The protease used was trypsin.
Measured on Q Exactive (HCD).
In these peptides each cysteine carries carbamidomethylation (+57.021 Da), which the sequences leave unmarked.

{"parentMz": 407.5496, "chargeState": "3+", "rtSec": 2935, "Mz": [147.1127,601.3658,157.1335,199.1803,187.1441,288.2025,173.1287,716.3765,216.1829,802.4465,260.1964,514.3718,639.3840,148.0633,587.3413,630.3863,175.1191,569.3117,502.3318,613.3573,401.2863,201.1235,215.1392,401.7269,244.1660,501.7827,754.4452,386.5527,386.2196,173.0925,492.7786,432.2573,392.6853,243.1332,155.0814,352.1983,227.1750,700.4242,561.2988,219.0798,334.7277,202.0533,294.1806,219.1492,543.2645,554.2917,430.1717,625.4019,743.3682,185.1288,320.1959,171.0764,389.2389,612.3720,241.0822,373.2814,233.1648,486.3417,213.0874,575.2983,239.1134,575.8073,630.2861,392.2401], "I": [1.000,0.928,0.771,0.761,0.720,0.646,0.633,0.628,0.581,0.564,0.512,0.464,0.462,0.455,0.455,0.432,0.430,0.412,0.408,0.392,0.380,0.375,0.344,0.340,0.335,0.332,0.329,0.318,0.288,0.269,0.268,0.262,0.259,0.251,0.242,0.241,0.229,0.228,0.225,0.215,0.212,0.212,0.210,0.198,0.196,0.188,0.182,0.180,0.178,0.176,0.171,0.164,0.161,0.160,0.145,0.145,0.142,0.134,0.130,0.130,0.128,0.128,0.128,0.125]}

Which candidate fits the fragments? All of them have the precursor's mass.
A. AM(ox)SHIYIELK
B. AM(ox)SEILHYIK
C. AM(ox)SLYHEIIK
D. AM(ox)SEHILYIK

Answer C: AM(ox)SLYHEIIK.

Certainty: 0.99
Peak annotations:
y1+	147.1127
b2-CH4SO+	155.0814
y3++	187.1441
b2+	219.0798
y2+	260.1964
y5++	320.1959
y3+	373.2814
precursor-CH4SO+++	386.2196
precursor-CH4SO+++ isotope	386.5527
y6++	401.7269
int(YHE)	430.1717
y8-H2O++	492.7786
y8++	501.7827
y9++	575.2983
y5+	639.3840
y6+	802.4465